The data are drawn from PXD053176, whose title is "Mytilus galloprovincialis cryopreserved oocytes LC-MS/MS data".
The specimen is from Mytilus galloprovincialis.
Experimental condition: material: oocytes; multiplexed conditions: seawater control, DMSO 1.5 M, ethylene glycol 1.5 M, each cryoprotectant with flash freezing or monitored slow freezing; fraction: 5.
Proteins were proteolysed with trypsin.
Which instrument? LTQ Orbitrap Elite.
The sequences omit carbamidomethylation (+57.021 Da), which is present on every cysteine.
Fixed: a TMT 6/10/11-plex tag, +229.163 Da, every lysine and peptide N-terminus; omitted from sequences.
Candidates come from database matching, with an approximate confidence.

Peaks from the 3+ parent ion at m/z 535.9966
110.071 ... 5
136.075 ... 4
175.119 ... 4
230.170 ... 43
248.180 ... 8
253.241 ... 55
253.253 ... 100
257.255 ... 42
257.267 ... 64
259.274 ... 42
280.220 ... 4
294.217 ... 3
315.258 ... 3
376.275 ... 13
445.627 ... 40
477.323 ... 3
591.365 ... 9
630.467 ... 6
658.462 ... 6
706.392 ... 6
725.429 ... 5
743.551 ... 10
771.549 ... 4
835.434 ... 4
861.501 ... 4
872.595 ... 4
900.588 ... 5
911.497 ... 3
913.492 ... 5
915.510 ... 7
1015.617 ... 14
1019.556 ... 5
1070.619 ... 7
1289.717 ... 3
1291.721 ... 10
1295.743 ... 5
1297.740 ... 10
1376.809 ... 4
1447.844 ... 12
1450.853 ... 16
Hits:
  KALEDSQK (fairly high)
PTMs: only the fixed ones
Chemical formula: C62[13C]12H127N14[15N]3O21
Calculated monoisotopic mass: 1604.9706 Da
Bonds covered: 6 of 7
From protein: Myosin heavy chain (MGAL_10B062845, A0A8B6EPW8)
Residues: 706-713
Precursor neutral mass: 1604.968 Da
Identified fragments:
m/z 376.275: y1
m/z 591.365: y3
m/z 706.392: y4
m/z 835.434: y5
m/z 1019.556: y7
m/z 294.217: b1++
m/z 658.462: b2
m/z 771.549: b3
m/z 900.588: b4
m/z 1015.617: b5
m/z 630.467: a2
m/z 743.551: a3
m/z 872.595: a4
m/z 230.170: intact tag